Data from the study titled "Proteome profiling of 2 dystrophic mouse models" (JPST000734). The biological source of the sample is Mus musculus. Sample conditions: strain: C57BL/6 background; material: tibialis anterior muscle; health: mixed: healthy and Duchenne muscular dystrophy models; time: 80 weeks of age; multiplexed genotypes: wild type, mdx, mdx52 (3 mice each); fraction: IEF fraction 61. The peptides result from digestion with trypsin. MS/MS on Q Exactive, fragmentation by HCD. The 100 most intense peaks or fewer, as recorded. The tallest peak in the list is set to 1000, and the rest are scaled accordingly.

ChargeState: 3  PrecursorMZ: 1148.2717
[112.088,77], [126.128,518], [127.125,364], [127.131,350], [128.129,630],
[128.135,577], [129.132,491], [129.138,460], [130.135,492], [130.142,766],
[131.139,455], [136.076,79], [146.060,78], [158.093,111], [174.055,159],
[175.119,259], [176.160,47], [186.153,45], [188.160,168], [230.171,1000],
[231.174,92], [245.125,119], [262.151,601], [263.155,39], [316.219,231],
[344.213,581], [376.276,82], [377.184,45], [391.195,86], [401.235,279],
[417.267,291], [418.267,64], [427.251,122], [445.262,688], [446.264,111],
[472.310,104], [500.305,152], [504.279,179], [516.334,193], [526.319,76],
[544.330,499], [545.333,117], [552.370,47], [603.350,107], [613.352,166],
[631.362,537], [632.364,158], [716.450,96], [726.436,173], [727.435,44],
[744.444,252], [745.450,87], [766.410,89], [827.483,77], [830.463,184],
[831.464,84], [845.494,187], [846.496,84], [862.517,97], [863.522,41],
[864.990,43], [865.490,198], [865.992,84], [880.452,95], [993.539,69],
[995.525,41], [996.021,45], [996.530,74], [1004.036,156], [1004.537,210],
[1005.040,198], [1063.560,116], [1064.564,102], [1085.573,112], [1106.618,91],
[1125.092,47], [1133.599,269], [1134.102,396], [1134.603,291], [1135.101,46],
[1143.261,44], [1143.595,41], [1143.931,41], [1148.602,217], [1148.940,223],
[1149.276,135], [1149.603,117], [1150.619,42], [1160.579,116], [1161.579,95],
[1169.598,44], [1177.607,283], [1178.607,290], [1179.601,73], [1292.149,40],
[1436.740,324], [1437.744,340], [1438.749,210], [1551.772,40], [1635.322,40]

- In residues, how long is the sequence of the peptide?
  A total of 26 residues.

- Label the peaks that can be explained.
  175.119 -> y1, 262.151 -> y2, 391.195 -> y3, 504.279 -> y4, 603.350 -> y5, 766.410 -> y6, 880.452 -> y7, 993.539 -> y8, 1106.618 -> y9, 1436.740 -> y13, 1551.772 -> y14, 1133.599 -> y18 2+, 344.213 -> b1, 445.262 -> b2, 544.330 -> b3, 631.362 -> b4, 744.444 -> b5, 845.494 -> b6, 1063.560 -> b7, 1177.607 -> b8, 864.990 -> b11 2+, 1004.036 -> b13 2+, 158.093 -> y1-NH3, 245.125 -> y2-NH3, 1125.092 -> y18-NH3 2+, 427.251 -> b2-H2O, 526.319 -> b3-H2O, 613.352 -> b4-H2O, 726.436 -> b5-H2O, 827.483 -> b6-H2O, 1160.579 -> b8-NH3, 995.525 -> b13-NH3 2+, 316.219 -> a1, 417.267 -> a2, 516.334 -> a3, 716.450 -> a5, 377.184 -> NYV internal, 552.370 -> PPK(+229.16) internal, 830.463 -> PPK(+229.16)YD internal, 112.088 -> immonium R-NH3, 136.076 -> immonium Y, 230.171 -> tag ion, 126.128 -> reporter, 127.125 -> reporter, 127.131 -> reporter, 128.129 -> reporter, 128.135 -> reporter, 129.132 -> reporter, 129.138 -> reporter, 130.135 -> reporter, 130.142 -> reporter, 131.139 -> reporter, 231.174 -> tag ion isotope, 263.155 -> y2 isotope, 418.267 -> a2 isotope, 446.264 -> b2 isotope, 545.333 -> b3 isotope, 632.364 -> b4 isotope, 727.435 -> b5-H2O isotope, 745.450 -> b5 isotope, 831.464 -> PPK(+229.16)YD internal isotope, 846.496 -> b6 isotope, 996.021 -> b13-NH3 2+ isotope, 996.530 -> b13-NH3 2+ 2nd isotope, 1004.537 -> b13 2+ isotope, 1005.040 -> b13 2+ 2nd isotope, 1064.564 -> b7 isotope, 1134.102 -> y18 2+ isotope, 1134.603 -> y18 2+ 2nd isotope, 1135.101 -> y18 2+ 3rd isotope, 1161.579 -> b8-NH3 isotope, 1178.607 -> b8 isotope, 1179.601 -> b8 2nd isotope, 1437.744 -> y13 isotope, 1438.749 -> y13 2nd isotope

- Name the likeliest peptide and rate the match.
  * (+229.16)-NTVSLTW(+31.99)NPPK(+229.16)YDGGSEIINYVLESR 90%

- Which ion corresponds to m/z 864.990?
  The ion b11 2+ gives the peak at m/z 864.990; it corresponds to the first 11 residues (NTVSLTWNPPK), charge 2+.

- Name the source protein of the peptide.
  Titin (Ttn, A2ASS6), residues 18520 to 18545.

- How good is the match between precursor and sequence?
  A theoretical m/z of 1148.2680 puts the error at +3.2 ppm.